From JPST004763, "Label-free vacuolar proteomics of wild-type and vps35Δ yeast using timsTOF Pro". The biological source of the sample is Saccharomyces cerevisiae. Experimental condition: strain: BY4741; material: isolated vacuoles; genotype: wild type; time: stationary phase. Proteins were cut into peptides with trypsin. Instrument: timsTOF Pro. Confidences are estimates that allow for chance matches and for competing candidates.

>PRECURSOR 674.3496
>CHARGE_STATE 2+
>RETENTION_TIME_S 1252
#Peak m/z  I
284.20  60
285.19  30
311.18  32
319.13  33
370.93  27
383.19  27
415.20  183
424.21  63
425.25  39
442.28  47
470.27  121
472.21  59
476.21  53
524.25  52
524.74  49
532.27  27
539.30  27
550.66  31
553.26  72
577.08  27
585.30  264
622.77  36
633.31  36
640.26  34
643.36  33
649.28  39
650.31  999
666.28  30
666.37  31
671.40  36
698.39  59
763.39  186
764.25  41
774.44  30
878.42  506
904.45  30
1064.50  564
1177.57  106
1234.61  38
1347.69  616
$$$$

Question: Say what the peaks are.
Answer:
- y3, 424.21
- y4, 553.26
- y5, 650.31
- y6, 763.39
- y7, 878.42
- y8, 1064.50
- y9, 1177.57
- y10, 1234.61
- b3, 284.20
- b4, 470.27
- b5, 585.30
- b6, 698.39
- a4, 442.28
- precursor, 1347.69
- int IWD, 415.20
- int GIWD, 472.21

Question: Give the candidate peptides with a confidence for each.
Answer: {"IGIWDIPENYK": 0.99}